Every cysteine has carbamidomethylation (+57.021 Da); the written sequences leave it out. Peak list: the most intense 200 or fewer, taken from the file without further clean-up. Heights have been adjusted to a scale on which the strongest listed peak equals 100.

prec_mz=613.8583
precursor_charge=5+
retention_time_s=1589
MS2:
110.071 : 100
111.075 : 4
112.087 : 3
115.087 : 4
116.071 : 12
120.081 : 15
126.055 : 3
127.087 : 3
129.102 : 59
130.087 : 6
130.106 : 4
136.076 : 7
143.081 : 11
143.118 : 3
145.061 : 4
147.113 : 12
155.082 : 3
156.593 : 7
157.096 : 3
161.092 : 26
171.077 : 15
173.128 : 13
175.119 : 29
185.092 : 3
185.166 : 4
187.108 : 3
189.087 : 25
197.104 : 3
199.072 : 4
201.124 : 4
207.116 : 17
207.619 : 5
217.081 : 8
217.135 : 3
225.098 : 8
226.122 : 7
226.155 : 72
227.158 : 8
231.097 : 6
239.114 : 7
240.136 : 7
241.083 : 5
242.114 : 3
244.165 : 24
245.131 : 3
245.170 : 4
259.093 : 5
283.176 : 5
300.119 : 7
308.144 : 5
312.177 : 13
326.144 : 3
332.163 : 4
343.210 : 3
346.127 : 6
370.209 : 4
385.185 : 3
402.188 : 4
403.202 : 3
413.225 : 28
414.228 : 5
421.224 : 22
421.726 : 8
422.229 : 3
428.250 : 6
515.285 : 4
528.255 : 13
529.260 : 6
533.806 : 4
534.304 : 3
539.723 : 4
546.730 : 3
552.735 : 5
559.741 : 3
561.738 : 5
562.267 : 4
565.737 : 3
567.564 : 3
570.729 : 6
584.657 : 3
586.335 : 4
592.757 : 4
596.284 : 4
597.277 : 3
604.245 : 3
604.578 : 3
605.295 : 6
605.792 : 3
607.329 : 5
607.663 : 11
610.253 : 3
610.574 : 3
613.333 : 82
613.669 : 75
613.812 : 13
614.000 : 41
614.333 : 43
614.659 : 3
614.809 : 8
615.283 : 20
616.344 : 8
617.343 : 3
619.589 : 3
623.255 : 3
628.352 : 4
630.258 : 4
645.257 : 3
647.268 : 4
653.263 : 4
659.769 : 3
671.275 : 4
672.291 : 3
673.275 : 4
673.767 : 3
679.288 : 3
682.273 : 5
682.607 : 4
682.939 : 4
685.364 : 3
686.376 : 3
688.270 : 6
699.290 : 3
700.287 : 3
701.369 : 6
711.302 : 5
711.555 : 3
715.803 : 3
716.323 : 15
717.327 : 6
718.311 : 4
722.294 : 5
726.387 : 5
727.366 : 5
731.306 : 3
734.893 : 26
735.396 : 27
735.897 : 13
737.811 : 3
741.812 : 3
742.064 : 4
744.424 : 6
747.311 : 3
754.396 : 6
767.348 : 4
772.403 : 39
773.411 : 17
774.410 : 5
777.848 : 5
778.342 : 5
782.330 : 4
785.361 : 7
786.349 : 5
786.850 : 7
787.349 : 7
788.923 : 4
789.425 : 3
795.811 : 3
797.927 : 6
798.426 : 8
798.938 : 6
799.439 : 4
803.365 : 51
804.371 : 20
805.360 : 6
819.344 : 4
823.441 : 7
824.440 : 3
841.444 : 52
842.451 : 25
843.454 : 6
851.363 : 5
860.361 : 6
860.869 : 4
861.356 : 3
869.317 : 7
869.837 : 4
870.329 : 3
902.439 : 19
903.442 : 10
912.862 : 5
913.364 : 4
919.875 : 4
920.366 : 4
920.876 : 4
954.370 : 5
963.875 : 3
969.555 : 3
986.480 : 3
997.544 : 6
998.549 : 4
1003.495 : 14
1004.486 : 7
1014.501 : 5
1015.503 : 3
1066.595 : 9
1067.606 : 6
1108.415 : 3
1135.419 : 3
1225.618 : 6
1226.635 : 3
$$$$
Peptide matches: {"TSEEEKDCETHFTEDSHTVSTSDTHR": "probable"}
Mods: only the fixed ones
Elemental formula: C122H185N37O54S
Theoretical neutral mass: 3064.2588 Da
Precursor error: -1.2 ppm
Share of listed intensity explained: 28%
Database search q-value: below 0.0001
From protein: Ankyrin 2 (ANK2, A0A5F9CNS6)
Species: Oryctolagus cuniculus
Precursor neutral mass: 3064.255 Da
Ions assigned: {"110.071": "imm H", "111.075": "imm H 13C", "112.087": "imm R-NH3", "120.081": "imm F", "156.593": "y2^2", "157.096": "y2^2 13C", "161.092": "a2", "171.077": "b2-H2O", "175.119": "y1", "189.087": "b2", "207.116": "y3^2", "207.619": "y3^2 13C", "300.119": "b3-H2O", "308.144": "y5^2", "312.177": "y2", "326.144": "int SHT", "346.127": "int SEE", "402.188": "y7^2", "413.225": "y3", "414.228": "y3 13C", "528.255": "y4", "529.260": "y4 13C", "562.267": "y10-NH3^2", "597.277": "y5-H2O", "610.253": "parent-H2O^5", "673.767": "b11^2", "688.270": "b17^3", "716.323": "y6", "717.327": "y6 13C", "777.848": "y14-H2O^2", "778.342": "y14-NH3^2", "785.361": "y7-H2O", "786.850": "y14^2", "787.349": "y14^2 13C", "803.365": "y7", "804.371": "y7 13C", "819.344": "b7", "902.439": "y8", "903.442": "y8 13C", "954.370": "b16-H2O^2", "1108.415": "b9"}

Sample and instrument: The sample originates from Oryctolagus cuniculus. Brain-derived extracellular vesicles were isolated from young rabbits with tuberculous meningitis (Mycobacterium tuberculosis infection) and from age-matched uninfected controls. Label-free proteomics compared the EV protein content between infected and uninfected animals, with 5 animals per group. Recorded for this sample: material: brain-derived extracellular vesicles. The enzyme used for digestion was trypsin. For these measurements the instrument was Orbitrap Exploris 240.